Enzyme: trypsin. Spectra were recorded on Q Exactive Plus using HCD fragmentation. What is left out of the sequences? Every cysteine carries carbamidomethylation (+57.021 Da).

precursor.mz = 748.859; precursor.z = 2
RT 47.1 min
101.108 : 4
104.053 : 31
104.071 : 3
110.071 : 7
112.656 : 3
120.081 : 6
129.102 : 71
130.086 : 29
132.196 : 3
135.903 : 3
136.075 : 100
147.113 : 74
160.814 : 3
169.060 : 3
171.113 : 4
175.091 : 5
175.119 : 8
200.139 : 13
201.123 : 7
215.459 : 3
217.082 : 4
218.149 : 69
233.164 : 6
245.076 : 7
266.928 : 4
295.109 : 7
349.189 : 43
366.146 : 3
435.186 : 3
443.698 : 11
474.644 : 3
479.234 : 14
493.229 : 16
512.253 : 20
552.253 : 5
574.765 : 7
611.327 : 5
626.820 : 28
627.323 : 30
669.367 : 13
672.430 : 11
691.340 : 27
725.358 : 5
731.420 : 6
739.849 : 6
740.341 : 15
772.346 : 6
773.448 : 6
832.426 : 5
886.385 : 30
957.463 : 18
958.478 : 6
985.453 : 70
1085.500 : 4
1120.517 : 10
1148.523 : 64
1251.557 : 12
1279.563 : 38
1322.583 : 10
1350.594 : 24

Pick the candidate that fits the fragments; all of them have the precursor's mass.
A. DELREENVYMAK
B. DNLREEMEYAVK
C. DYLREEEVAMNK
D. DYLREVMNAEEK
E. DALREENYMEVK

A (DELREENVYMAK).

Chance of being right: 0.99
Assigned peaks:
  136.075 immonium Y
  147.113 y1
  129.102 y1-18
  985.453 b8
  218.149 y2
  1148.523 b9
  349.189 y3
  1279.563 b10
  104.053 immonium M
  627.323 y10(2+) M+1
  886.385 b7
  130.086 y1-17
  626.820 y10(2+)
  691.340 y11(2+)
  1350.594 b11
  512.253 y4
  957.463 a8
  493.229 b8(2+)
  740.341 p-17(2+)
  200.139 y2-18
  1251.557 a10
  443.698 b7(2+)
  1120.517 a9
  574.765 b9(2+)
  245.076 b2
  295.109 int. YM
  201.123 y2-17
  739.849 p-18(2+)
  772.346 b6
  611.327 y5
  725.358 y6
  217.082 a2
  101.108 immonium K
  435.186 b7-17(2+)
  366.146 int. YMA